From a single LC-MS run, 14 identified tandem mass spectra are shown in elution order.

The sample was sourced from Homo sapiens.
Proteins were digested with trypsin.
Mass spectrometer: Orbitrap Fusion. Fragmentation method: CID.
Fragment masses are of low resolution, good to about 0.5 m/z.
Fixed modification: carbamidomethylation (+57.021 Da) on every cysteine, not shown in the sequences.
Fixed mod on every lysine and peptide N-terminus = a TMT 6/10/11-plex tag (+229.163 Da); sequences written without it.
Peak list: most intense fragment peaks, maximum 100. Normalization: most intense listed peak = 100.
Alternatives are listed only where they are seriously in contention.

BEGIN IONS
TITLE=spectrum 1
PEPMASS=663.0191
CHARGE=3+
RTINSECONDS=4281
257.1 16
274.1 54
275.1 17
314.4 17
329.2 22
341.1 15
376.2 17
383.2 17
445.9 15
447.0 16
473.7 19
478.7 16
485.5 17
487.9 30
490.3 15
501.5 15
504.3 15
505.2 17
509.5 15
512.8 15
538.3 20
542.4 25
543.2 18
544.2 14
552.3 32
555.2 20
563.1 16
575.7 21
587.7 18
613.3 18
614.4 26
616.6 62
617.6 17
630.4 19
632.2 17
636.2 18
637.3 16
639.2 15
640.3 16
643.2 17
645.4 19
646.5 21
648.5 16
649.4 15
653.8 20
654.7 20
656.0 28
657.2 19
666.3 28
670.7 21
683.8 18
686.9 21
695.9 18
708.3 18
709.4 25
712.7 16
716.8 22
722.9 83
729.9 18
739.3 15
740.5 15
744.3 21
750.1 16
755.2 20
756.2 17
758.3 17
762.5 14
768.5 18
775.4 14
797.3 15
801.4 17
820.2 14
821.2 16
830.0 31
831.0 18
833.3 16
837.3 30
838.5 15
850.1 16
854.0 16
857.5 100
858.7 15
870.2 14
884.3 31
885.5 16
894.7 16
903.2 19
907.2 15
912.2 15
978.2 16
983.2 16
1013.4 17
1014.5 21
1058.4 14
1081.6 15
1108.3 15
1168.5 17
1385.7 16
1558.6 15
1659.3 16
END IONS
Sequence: VPEGPGAHEEVLPGDVR (confidence 99%)
Backbone bonds with an ion: 10 of 16 | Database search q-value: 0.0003 | Stretches of unproven order: P2-E3, G4-P5, G6-A7, P13-D15, V16-R17
Fragment matches:
mz,ion
274.1,y2
487.9,b8^2+
543.2,y5
552.3,b9^2+
555.2,b3
575.7,y10^2+
616.6,b10^2+
666.3,b11^2+
709.4,b5
716.8,y14^2+
722.9,b12^2+
755.2,y7
762.5,b13-H2O^2+
830.0,y16^2+
837.3,b7
838.5,b7 isotope
857.5,b15^2+
884.3,y8
885.5,y8 isotope
1013.4,y9

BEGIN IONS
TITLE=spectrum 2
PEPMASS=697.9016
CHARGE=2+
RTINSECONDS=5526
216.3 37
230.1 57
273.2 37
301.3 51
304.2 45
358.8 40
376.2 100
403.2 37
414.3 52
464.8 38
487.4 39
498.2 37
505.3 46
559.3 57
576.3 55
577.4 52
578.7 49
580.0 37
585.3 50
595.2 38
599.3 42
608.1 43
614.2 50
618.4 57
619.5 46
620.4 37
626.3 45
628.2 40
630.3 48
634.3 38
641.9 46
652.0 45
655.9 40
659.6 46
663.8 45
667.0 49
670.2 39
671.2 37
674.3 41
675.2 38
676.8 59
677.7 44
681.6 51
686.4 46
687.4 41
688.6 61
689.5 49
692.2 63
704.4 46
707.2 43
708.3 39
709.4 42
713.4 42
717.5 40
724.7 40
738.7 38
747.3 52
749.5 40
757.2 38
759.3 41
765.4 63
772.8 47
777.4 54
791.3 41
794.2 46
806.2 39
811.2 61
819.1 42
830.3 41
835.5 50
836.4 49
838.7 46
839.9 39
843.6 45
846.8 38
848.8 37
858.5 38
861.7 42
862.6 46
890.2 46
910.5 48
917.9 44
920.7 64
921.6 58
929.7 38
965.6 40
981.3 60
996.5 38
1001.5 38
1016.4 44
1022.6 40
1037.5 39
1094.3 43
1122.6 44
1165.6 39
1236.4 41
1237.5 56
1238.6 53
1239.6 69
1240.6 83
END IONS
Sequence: EAEAFLEK (confidence 90%)
Backbone bonds with an ion: 6 of 7 | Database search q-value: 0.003 | Stretches of unproven order: E1-A2
Fragment matches:
mz,ion
376.2,y1
505.3,y2
559.3,b3
618.4,y3
630.3,b4
765.4,y4
777.4,b5
965.6,y6

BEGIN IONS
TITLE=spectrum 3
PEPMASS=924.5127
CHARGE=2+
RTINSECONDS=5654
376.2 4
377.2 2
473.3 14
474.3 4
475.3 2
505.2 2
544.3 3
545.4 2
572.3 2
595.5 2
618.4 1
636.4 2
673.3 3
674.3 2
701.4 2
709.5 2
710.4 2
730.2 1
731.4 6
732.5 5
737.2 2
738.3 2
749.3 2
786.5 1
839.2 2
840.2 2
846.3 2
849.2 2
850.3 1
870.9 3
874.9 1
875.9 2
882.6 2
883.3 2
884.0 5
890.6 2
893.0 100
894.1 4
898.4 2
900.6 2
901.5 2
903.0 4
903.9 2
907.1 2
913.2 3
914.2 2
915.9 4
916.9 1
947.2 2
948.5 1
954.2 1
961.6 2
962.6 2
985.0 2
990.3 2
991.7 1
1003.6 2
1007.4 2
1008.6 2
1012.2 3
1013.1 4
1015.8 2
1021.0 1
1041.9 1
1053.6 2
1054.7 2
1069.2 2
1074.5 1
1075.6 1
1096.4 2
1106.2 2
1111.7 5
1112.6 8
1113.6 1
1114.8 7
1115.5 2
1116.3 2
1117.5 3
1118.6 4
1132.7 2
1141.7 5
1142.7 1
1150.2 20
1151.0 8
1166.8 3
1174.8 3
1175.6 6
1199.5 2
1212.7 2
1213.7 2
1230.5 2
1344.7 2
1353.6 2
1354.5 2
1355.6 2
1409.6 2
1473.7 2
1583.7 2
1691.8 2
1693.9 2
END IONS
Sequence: GTTM(ox)TPPADLIEK (confidence 90%)
Backbone bonds with an ion: 5 of 12 | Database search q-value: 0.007 | Stretches of unproven order: G1-T5, P6-A8
Fragment matches:
mz,ion
376.2,y1
505.2,y2
709.5,a5
731.4,y4
737.2,b5
846.3,y5
1111.7,y8
1117.5,b9

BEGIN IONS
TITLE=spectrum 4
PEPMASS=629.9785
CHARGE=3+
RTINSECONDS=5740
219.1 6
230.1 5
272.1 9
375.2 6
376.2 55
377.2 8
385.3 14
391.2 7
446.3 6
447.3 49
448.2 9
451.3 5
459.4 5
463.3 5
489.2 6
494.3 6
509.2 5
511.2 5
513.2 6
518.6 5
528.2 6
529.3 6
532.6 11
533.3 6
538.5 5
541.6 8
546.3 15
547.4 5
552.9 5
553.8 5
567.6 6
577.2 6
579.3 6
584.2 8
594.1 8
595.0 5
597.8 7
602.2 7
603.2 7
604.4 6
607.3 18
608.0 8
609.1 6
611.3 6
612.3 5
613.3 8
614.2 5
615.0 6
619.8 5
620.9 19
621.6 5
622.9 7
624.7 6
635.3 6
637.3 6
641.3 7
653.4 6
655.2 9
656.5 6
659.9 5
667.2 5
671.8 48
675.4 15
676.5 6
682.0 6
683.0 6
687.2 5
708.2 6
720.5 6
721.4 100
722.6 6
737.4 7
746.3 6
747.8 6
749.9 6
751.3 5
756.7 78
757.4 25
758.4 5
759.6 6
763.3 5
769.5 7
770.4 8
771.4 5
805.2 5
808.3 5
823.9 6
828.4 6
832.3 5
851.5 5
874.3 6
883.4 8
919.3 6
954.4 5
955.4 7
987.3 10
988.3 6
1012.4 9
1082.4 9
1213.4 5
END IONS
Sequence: CEDPTSYMEVAK (confidence 90%)
Backbone bonds with an ion: 9 of 11 | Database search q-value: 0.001 | Stretches of unproven order: E2-P4
Fragment matches:
mz,ion
376.2,y1
377.2,y1 isotope
447.3,y2
448.2,y2 isotope
532.6,b7-H2O^2+
546.3,y3
547.4,y3 isotope
579.3,y8^2+
607.3,b8^2+
671.8,b9^2+
675.4,y4
676.5,y4 isotope
721.4,b10^2+
749.9,y11^2+
756.7,b11^2+
832.3,b5
919.3,b6
1082.4,b7
1213.4,b8

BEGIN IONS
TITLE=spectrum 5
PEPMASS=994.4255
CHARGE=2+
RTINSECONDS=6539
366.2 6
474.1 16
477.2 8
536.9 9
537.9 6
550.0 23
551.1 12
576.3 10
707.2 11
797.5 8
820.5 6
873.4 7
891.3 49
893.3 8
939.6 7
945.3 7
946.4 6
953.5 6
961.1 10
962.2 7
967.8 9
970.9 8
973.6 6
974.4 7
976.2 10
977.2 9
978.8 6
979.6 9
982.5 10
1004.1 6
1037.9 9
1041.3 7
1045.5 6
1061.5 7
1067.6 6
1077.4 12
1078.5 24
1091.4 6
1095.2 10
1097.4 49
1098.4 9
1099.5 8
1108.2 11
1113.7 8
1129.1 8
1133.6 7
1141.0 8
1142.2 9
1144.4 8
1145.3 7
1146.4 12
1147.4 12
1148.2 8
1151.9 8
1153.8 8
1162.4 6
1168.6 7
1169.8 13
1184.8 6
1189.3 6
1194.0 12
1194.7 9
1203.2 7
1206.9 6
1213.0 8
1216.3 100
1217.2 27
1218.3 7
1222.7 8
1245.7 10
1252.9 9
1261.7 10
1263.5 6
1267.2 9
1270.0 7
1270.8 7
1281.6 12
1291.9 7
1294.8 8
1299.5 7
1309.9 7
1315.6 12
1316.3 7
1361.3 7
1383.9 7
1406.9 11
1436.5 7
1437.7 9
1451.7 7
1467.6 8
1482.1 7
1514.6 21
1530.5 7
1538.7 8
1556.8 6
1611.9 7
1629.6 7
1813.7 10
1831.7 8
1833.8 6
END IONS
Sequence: EDSQSDGFWWACDR (confidence 99%)
Backbone bonds with an ion: 9 of 13 | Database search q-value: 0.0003 | Stretches of unproven order: S3-Q4, S5-D6, G7-F8, C12-D13
Fragment matches:
mz,ion
474.1,b2
707.2,y5
873.4,b6-H2O
891.3,b6
893.3,y6
1077.4,b8-H2O
1078.5,b8-NH3
1095.2,b8
1097.4,y8
1098.4,y8 isotope
1263.5,b9-H2O
1281.6,b9
1299.5,y10
1467.6,b10
1514.6,y12
1538.7,b11
1629.6,y13
1813.7,b13

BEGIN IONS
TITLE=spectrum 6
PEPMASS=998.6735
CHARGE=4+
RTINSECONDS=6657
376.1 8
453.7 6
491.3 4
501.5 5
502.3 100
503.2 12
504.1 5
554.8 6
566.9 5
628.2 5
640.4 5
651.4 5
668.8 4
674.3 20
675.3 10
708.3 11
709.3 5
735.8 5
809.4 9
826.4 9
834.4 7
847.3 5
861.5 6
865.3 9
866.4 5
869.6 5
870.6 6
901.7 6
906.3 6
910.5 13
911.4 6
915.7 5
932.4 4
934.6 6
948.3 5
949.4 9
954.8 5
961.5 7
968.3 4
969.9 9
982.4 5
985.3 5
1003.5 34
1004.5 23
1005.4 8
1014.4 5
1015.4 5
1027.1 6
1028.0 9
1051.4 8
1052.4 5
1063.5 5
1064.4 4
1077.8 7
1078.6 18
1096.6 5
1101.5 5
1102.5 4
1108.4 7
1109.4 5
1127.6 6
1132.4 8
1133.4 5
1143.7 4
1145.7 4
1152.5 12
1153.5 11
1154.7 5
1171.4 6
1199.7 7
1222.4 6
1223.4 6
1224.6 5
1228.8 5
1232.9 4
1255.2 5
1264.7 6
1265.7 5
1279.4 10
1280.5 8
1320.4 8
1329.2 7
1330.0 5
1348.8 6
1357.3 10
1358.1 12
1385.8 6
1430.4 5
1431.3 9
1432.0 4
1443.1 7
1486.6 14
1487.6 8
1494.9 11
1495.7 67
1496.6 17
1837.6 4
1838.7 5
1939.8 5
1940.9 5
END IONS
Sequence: NCAVCNCGGGPCDSVTGECLEEGFEPPTGCDK (confidence 99%)
Backbone bonds with an ion: 19 of 31 | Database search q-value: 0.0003 | Stretches of unproven order: N1-V4, P11-D13, G17-E22, G23-F24
Fragment matches:
mz,ion
376.1,y1
453.7,y6^2+
491.3,y2
502.3,y7^2+
651.4,y3
668.8,y10^2+
674.3,b4
675.3,b4 isotope
708.3,y4
709.3,y4 isotope
809.4,y5
826.4,b13^2+
834.4,b5
948.3,b6
969.9,b16^2+
1003.5,y7
1004.5,y7 isotope
1108.4,b7
1109.4,b7 isotope
1127.6,y18^2+
1132.4,y8
1133.4,y8 isotope
1222.4,b9
1223.4,b9 isotope
1279.4,b10
1280.5,b10 isotope
1357.3,y22^2+ or b23^2+
1385.8,y23^2+
1494.9,b25^2+
1837.6,b15
1838.7,b15 isotope

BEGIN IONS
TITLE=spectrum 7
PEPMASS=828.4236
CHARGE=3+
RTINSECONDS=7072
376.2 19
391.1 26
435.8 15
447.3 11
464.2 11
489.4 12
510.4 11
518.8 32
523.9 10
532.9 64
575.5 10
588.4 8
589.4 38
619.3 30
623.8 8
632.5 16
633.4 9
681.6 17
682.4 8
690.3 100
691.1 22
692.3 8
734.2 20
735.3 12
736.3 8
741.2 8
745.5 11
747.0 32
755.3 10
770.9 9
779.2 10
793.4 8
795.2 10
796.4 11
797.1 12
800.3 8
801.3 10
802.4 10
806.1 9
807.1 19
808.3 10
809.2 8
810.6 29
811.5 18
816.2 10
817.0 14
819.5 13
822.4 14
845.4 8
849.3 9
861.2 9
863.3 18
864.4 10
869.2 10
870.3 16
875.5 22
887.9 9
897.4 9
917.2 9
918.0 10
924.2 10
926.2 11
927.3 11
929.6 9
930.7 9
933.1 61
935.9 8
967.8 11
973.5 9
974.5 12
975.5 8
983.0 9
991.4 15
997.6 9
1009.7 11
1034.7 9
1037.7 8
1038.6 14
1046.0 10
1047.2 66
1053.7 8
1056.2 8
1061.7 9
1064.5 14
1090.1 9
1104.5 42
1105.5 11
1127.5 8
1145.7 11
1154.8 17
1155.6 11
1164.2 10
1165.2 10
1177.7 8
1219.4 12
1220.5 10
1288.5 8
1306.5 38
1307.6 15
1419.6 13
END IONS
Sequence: IRELEGHISDLQEDLDSER (confidence 99%)
Backbone bonds with an ion: 10 of 18 | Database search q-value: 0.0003 | Stretches of unproven order: I1-E5, S9-D10, L15-D16, S17-R19
Fragment matches:
mz,ion
391.1,y3
435.8,b5^2+
464.2,b6^2+
532.9,b7^2+
589.4,b8^2+
619.3,y5
623.8,b9-H2O^2+
690.3,b10^2+
734.2,y6
735.3,y6 isotope
747.0,b11^2+
863.3,y7
864.4,y7 isotope
875.5,b13^2+
933.1,b14^2+
991.4,y8
1047.2,b16^2+
1064.5,b7
1104.5,y9
1105.5,y9 isotope
1306.5,y11
1307.6,y11 isotope
1419.6,y12

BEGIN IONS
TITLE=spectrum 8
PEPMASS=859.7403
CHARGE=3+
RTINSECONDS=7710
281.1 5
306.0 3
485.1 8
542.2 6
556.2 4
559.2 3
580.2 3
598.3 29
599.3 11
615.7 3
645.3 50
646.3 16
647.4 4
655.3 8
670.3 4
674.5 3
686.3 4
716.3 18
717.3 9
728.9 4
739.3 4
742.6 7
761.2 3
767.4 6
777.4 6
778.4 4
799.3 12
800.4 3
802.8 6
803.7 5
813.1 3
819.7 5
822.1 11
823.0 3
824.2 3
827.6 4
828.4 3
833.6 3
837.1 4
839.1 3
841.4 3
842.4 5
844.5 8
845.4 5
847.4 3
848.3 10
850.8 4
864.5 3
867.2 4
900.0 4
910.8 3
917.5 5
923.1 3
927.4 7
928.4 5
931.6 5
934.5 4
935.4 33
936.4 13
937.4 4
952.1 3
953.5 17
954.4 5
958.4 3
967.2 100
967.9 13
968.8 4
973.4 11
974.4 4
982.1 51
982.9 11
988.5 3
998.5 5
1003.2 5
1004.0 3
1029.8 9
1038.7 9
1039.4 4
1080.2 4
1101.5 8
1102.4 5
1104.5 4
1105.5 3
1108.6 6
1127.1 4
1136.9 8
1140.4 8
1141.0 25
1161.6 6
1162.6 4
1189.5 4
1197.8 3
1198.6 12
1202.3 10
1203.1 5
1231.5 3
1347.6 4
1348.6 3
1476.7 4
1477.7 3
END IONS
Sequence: TVESMSAPEWEGAEQAPELMR (confidence 99%)
Backbone bonds with an ion: 12 of 20 | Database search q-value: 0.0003 | Stretches of unproven order: T1-M5, P8-E9, G12-A13, P17-L19
Fragment matches:
mz,ion
306.0,y2
645.3,y5
716.3,y6
717.3,y6 isotope
777.4,b5
778.4,b5 isotope
822.1,y14^2+
844.5,y7
845.4,y7 isotope
848.3,y15-H2O^2+
864.5,b6
935.4,b7
936.4,b7 isotope
967.2,b16^2+
973.4,y8
974.4,y8 isotope
1101.5,y10
1102.4,y10 isotope
1161.6,b9
1162.6,b9 isotope
1202.3,b20^2+
1347.6,b10
1348.6,b10 isotope
1476.7,b11
1477.7,b11 isotope

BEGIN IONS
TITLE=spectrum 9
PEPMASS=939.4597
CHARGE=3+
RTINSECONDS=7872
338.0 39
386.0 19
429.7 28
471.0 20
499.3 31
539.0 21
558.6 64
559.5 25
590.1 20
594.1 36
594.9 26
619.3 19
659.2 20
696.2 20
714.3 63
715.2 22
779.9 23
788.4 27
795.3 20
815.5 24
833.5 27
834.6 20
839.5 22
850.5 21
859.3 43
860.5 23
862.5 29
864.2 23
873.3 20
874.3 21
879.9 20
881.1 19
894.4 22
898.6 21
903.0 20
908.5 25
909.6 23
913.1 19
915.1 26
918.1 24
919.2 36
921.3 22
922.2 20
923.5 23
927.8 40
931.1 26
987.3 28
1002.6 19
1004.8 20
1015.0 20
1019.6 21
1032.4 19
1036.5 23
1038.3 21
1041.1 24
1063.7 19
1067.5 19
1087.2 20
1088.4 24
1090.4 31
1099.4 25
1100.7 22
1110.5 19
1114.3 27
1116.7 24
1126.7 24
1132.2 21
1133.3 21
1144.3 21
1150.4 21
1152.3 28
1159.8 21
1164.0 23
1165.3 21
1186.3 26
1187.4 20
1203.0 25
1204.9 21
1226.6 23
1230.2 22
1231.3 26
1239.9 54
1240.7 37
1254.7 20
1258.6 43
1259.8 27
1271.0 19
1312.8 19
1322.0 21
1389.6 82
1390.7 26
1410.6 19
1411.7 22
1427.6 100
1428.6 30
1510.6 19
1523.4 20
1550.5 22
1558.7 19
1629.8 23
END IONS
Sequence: GVLCEAQEAAMPEIQEQIHDYR (confidence 99%)
Backbone bonds with an ion: 9 of 21 | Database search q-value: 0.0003 | Stretches of unproven order: G1-L3, C4-E5, Q7-A9, P12-I14, Q15-I18, H19-D20, Y21-R22
Fragment matches:
mz,ion
338.0,y2
499.3,b3
590.1,y4
714.3,y11^2+
779.9,y12^2+
788.4,b5
815.5,y13^2+
859.3,b6
860.5,b6 isotope
1015.0,y17^2+
1088.4,y8
1099.4,b8-NH3
1239.9,b20^2+
1258.6,b10
1259.8,b10 isotope
1389.6,b11
1390.7,b11 isotope
1410.6,y11-NH3
1427.6,y11
1428.6,y11 isotope
1558.7,y12
1629.8,y13

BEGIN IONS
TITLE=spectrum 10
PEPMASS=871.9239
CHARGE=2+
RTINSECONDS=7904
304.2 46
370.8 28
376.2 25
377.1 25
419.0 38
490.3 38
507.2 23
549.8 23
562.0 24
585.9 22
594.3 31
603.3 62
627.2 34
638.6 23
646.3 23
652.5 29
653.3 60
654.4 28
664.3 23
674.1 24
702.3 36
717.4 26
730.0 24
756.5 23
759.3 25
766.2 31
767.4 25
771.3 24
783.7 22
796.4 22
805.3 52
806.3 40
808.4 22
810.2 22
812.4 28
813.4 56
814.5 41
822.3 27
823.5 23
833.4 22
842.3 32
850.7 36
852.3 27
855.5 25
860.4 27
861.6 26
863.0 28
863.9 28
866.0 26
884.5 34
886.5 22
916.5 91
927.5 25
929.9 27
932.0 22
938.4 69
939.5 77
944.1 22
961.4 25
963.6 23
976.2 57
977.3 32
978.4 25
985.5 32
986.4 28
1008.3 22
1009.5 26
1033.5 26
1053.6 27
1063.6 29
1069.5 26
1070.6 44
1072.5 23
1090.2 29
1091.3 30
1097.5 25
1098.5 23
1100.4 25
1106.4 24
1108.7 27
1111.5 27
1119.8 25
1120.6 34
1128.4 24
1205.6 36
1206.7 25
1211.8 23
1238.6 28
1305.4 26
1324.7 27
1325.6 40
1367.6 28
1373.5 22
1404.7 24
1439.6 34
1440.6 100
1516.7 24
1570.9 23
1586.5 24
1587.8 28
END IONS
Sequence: FEFIGDAVTDDER (confidence 90%)
Backbone bonds with an ion: 6 of 12 | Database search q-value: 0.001 | Stretches of unproven order: E2-F3, I4-D6, V8-D10, E12-R13
Fragment matches:
mz,ion
304.2,y2
377.1,b1
419.0,y3
653.3,b3
654.4,b3 isotope
805.3,y7
863.0,precursor-H2O^2+
938.4,b6
1009.5,b7
1324.7,b10
1439.6,b11

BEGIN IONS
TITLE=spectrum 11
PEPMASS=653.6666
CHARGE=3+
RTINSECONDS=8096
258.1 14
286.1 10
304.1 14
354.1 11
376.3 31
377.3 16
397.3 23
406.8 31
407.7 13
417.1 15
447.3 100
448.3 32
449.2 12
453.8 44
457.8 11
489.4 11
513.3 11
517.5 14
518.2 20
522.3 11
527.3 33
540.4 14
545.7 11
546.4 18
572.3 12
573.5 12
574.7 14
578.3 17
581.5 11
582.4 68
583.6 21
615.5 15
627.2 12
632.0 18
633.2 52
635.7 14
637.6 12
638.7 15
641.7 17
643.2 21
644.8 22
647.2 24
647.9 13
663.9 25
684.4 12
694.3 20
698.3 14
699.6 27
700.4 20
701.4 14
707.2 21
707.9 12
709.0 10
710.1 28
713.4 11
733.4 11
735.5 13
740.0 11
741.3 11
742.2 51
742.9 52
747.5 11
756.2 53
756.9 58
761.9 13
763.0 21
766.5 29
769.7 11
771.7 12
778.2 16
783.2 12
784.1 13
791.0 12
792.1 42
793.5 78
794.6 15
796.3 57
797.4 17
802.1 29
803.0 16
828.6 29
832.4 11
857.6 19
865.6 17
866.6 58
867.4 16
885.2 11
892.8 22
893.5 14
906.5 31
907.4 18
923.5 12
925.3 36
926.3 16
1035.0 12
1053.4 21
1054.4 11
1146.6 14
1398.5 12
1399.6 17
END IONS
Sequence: EYTAVLQEYSELER (confidence 99%)
Backbone bonds with an ion: 11 of 13 | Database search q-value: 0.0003 | Stretches of unproven order: E1-Y2, T3-A4
Fragment matches:
mz,ion
286.1,y2-H2O
304.1,y2
417.1,y3
522.3,b2
527.3,y8^2+
546.4,y4
582.4,b8^2+
633.2,y5
647.9,precursor-H2O^3+
663.9,b9^2+
694.3,b4
707.2,b10^2+
771.7,b11^2+
793.5,b5
794.6,b5 isotope
796.3,y6
797.4,y6 isotope
828.6,b12^2+
892.8,b13^2+
906.5,b6
907.4,b6 isotope
925.3,y7
926.3,y7 isotope
1053.4,y8
1054.4,y8 isotope

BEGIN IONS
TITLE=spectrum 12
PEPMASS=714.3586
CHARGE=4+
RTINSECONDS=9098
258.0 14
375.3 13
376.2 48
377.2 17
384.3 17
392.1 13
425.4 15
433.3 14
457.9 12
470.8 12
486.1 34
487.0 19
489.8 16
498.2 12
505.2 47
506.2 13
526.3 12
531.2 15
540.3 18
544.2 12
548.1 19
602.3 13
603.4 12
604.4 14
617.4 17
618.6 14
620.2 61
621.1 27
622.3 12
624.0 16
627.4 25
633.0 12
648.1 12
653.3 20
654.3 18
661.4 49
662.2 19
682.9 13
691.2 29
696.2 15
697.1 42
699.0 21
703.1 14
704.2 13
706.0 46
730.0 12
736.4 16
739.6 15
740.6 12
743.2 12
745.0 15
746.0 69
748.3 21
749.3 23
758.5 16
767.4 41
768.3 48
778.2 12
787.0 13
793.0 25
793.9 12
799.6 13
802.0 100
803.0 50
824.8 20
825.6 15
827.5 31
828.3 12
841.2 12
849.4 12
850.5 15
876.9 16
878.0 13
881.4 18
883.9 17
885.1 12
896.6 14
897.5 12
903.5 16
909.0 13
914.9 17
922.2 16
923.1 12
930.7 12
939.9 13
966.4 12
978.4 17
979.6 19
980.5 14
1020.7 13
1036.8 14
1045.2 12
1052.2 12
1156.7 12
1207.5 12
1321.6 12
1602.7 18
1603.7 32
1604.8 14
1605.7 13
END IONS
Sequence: EVDYLETQNPALPCVEFDEK (confidence 99%)
Backbone bonds with an ion: 11 of 19 | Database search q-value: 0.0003 | Stretches of unproven order: E1-L5, T7-Q8, P10-L12, C14-V15
Fragment matches:
mz,ion
376.2,y1
377.2,y1 isotope
384.3,y4^2+
505.2,y2
506.2,y2 isotope
602.3,y3-H2O
620.2,y3
621.1,y3 isotope
661.4,b9^2+
736.4,b4 or b11-H2O^2+
749.3,y4-H2O
767.4,y4 or y11^2+
793.0,b12-H2O^2+
802.0,b12^2+
849.4,b5
850.5,b13^2+
896.6,y5
978.4,b6
1207.5,b8
1321.6,b9
1602.7,b12

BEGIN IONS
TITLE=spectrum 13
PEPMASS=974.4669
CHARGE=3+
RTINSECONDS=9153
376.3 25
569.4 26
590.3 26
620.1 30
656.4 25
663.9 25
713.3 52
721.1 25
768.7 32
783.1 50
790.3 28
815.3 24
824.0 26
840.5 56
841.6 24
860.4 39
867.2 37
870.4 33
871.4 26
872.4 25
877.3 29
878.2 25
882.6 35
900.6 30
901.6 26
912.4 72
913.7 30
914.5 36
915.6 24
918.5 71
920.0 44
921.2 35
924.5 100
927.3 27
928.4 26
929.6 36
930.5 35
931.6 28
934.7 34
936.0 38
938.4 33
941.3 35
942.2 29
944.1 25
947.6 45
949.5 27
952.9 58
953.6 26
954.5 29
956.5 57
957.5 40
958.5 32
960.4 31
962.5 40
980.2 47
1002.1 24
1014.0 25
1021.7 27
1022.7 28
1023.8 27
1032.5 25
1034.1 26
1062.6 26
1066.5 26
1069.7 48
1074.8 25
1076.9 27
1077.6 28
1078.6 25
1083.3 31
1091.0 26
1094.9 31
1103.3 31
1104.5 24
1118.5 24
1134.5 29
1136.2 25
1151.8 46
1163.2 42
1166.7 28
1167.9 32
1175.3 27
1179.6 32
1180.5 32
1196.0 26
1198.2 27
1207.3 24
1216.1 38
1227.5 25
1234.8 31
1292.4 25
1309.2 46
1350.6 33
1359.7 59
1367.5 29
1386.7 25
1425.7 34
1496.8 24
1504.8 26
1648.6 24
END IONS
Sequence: NPGASLAEPLFVENDSSSSGLEDATAN (confidence 90%)
Backbone bonds with an ion: 15 of 26 | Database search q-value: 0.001 | Stretches of unproven order: N1-A4, L6-A7, E8-L10, F11-V12, N14-S16, A26-N27
Fragment matches:
mz,ion
376.3,y4
569.4,b4
620.1,y6
656.4,b5
790.3,y8
840.5,b7
841.6,b7 isotope
877.3,y9
936.0,b16^2+
1014.0,b18-H2O^2+
1066.5,b9 or b19^2+
1094.9,b20^2+
1151.8,b21^2+
1179.6,b10
1207.3,b22-H2O^2+
1216.1,b22^2+
1309.2,b24^2+
1359.7,b25^2+
1367.5,y14
1425.7,b12

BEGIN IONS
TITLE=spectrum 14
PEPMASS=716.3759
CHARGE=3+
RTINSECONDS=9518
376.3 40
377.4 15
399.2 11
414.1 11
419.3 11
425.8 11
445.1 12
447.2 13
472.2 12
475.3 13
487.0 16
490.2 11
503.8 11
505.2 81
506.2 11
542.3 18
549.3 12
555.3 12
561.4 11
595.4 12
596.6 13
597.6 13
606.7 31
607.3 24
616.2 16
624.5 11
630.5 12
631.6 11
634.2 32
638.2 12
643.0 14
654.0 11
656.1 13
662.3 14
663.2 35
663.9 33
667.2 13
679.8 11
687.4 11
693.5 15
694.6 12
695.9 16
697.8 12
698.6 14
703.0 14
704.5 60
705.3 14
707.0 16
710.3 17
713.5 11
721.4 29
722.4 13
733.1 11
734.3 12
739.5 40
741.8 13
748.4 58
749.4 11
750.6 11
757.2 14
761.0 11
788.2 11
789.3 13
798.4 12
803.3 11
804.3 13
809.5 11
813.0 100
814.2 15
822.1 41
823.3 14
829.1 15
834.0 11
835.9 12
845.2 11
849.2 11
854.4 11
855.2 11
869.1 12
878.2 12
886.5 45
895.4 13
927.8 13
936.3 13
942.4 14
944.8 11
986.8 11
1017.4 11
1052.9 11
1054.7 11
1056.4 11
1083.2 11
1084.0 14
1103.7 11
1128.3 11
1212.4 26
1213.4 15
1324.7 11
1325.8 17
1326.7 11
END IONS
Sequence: LETSEFFELTSEEK (confidence 99%)
Backbone bonds with an ion: 11 of 13 | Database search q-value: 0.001 | Stretches of unproven order: L1-E2, S4-E5
Fragment matches:
mz,ion
376.3,y1
472.2,b2
505.2,y2
506.2,y2 isotope
542.3,b7^2+
555.3,b3-H2O
606.7,b8^2+ or y8^2+
634.2,y3
663.2,b9^2+
679.8,y9^2+
721.4,y4
722.4,y4 isotope
748.4,b11-H2O^2+
788.2,y11^2+
789.3,b5
813.0,b12-H2O^2+
822.1,b12^2+ or y5
886.5,b13^2+
936.3,b6
1212.4,b8
1213.4,b8 isotope